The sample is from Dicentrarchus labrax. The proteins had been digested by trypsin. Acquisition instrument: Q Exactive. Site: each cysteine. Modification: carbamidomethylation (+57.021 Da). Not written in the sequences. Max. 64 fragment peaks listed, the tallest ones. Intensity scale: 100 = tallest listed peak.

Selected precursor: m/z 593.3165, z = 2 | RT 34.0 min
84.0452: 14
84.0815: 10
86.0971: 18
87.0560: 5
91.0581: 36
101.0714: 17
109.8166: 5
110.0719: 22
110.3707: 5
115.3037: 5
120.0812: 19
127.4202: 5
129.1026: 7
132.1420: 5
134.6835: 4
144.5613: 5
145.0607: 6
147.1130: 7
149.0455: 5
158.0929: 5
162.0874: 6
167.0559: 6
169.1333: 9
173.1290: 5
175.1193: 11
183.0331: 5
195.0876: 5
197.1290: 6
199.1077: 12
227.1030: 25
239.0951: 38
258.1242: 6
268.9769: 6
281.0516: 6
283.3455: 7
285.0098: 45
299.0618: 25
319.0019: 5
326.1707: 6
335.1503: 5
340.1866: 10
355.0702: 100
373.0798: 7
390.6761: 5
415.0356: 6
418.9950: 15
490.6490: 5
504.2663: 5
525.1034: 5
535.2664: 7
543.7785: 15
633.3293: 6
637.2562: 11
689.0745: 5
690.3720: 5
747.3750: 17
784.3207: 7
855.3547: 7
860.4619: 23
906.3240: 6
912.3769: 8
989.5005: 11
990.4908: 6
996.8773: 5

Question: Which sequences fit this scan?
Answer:
- VPELNATNATR, confident

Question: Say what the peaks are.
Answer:
immonium E-H2O 84.0452
immonium L/I 86.0971
immonium N 87.0560
y1-NH3+ 158.0929
a2+ 169.1333
y1+ 175.1193
b2+ 197.1290
b3+ 326.1707
y10-NH3++ 535.2664
y10++ 543.7785
y6+ 633.3293
y7+ 747.3750
y8+ 860.4619
y9+ 989.5005

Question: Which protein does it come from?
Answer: FAST kinase domain-containing protein 4 (tbrg4, A0A8C4EQQ4), residues 322 to 332.

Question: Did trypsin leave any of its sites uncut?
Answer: Missed cleavages: none.